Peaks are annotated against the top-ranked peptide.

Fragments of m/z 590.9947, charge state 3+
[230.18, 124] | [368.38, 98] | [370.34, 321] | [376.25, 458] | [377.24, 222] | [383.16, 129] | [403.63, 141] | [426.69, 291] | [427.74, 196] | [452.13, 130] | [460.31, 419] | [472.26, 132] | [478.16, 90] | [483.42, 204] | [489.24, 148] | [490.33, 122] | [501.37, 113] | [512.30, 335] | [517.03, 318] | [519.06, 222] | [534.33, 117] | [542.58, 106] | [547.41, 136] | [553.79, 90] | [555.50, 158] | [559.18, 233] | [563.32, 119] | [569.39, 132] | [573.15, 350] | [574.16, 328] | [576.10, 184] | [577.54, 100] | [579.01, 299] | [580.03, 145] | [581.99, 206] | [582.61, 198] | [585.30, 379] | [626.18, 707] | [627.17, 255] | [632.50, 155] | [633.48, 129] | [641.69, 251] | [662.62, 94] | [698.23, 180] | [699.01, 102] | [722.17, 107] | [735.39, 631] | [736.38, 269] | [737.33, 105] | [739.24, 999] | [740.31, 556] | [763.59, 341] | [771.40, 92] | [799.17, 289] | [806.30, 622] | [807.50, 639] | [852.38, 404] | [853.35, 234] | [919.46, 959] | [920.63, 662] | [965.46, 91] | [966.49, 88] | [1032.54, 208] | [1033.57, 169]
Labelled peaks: 383.16 y3, 512.30 y4, 626.18 y5, 739.24 y6, 370.34 y6(2+), 852.38 y7, 426.69 y7(2+), 965.46 y8, 483.42 y8(2+), 519.06 y9(2+), 735.39 b4, 806.30 b5, 919.46 b6, 460.31 b6(2+), 1032.54 b7, 517.03 b7(2+), 573.15 b8(2+), 763.59 b11(2+), 799.17 b12(2+), 478.16 a2, 585.30 prec-H2O(3+), 627.17 y5+i, 736.38 b4+i, 740.31 y6+i, 853.35 y7+i, 920.63 b6+i, 1033.57 b7+i
Assignment: (tmt)-IYNDALIINEHAR, secure
Chemical formula: C76[13C]4H128N21[15N]O23 | Explained intensity: 62% | Backbone bonds with an ion: 9 of 12

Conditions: Sampled organism(s): Sus scrofa domesticus. Conditions of this sample: material: lung tissue; tmt mix: control and hydrogen sulfide inhalation lung samples; fraction: fraction 4. The protease here was trypsin. MS/MS on Orbitrap Fusion Lumos, fragmentation by CID. Low-resolution MS/MS; allow 0.5 m/z on fragment masses.